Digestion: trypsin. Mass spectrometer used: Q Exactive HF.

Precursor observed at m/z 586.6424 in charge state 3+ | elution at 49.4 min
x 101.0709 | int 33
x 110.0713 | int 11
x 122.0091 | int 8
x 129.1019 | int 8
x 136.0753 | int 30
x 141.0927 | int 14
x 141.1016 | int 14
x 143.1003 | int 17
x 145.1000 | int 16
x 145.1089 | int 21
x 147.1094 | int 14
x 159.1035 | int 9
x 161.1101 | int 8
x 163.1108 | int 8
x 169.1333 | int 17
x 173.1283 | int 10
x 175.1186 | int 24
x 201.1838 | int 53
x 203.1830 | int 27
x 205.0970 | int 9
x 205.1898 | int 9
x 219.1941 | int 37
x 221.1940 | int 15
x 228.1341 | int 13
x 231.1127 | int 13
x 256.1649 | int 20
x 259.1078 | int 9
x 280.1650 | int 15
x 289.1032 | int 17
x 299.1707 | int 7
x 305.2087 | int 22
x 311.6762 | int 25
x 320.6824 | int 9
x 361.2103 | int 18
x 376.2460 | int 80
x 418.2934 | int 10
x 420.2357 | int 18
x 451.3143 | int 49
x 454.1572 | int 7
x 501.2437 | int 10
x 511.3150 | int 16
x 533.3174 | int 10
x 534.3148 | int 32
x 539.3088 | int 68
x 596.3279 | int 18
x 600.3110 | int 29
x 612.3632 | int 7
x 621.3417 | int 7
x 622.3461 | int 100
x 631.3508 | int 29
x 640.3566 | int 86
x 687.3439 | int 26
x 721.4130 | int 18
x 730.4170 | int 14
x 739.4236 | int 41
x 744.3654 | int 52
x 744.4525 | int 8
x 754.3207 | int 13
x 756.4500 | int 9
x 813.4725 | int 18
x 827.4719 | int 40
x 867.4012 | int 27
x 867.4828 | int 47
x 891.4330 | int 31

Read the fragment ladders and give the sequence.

Precursor m/z 586.6424, charge 3+, neutral mass 1756.905 Da.

y series, reading in from the C-terminus, initial value water plus a proton (19.018):
y1 451.3143: +432.2965 = K(+304.21)
y2 600.3110: +148.9967 = C(+45.99)
y3 687.3439: +87.0329 = S
y4 744.3654: +57.0215 = G
y5 891.4330: +147.0676 = F
Going from the last y ion to the whole peptide (MH+): 866.48 = a stretch of undetermined residues

b fragments, read from the N-terminus, starting with one proton (1.007):
b1 376.2460: +375.2387 = A with the terminal +304.21
b2 539.3088: +163.0628 = Y
b3 640.3566: +101.0478 = T
b4 739.4236: +99.0670 = V
b5 867.4828: +128.0592 = Q

The sequence assigned to this spectrum is [+304.2054]-AYTVQFGSC[+45.9877]K[+304.2054], and its computed mass is 1756.910 Da.

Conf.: 0.99
Annotated peaks: 101.0709 imm Q, 136.0753 imm Y, 205.0970 internal-FG, 228.1341 internal-VQ, 305.2087 cleaved tag, 376.2460 b1, 451.3143 y1, 501.2437 y6-H2O 2+, 511.3150 a2, 539.3088 b2, 600.3110 y2, 612.3632 a3, 622.3461 b3-H2O, 640.3566 b3, 687.3439 y3, 721.4130 b4-H2O, 739.4236 b4, 744.3654 y4, 867.4828 b5, 891.4330 y5